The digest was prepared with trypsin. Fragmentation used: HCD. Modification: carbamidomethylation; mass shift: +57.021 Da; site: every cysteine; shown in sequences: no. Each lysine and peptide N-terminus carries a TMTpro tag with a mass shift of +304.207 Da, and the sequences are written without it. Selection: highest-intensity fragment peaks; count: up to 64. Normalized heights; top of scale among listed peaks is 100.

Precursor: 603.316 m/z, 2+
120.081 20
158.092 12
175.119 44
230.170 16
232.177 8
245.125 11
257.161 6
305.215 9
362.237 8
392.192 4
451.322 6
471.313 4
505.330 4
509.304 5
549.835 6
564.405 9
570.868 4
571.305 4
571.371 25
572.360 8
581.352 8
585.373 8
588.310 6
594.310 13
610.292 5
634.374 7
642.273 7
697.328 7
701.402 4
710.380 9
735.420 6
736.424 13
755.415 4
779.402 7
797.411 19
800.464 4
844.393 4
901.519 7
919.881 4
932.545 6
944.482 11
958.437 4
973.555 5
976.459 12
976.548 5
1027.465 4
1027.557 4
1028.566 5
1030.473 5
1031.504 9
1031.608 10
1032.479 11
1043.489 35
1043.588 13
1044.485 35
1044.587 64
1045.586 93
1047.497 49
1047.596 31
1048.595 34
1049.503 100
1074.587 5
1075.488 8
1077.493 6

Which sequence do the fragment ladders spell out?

The precursor's neutral mass is 1204.617 Da, given m/z 603.316 and charge 2+.

y ladder from the C-terminus, baseline water + proton = 19.018:
y1 175.119: +156.101 = R
y? 610.292: +435.173 = a stretch that the mass alone does not identify
y? 697.328: +87.036 = S
y? 844.393: +147.065 = F
Last y -> MH+ (whole peptide): 361.23 = G with the terminal +304.21

In the b series, reading runs from the N-terminus and begins at a proton (1.007):
b1 362.237: +361.230 = G with the terminal +304.21
b2 509.304: +147.067 = F
b? 710.380: +201.076 = a gap, perhaps N + S
b? 797.411: +87.031 = S
b? 944.482: +147.071 = F
b? 1031.504: +87.022 = S
Subtract the last b ion from the whole peptide (MH+, less water): 156.11 = R

From b 710.380, y 610.292 and the neutral mass: 114.04 = possibly N, or G + G

From these steps alone: GFS(114.04 Da)SFSR.

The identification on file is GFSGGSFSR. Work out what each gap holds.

114.04 Da is GG, whose residues add up to 114.043.
Peptide mass: 1204.616 Da (calculated).

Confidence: confident
Peak identities:
175.119,y1
120.081,immonium F
797.411,b6
594.310,precursor-H2O^2
158.092,y1-NH3
245.125,y2-NH3
944.482,b7
1031.504,b8
305.215,cleaved tag
710.380,b5
362.237,b1
779.402,b6-H2O
697.328,y7
610.292,y6
509.304,b2
392.192,y3-NH3
844.393,y8